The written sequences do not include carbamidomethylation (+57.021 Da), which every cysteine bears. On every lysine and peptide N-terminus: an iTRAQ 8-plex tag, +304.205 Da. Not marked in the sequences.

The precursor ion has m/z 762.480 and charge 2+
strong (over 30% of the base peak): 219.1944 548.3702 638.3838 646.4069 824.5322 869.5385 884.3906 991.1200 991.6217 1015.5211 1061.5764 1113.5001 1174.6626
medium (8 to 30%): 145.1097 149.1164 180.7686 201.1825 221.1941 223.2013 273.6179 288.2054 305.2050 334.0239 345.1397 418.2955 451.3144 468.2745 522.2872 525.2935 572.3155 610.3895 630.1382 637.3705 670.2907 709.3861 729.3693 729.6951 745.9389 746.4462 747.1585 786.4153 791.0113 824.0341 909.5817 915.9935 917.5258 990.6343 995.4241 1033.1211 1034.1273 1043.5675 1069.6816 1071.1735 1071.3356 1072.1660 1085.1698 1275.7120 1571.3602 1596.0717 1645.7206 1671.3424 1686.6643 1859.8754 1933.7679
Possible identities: none found

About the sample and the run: Taxon: Phaeodactylum tricornutum. Sample details: material: cells; fraction: fraction 1. Data acquired on LTQ Orbitrap Velos.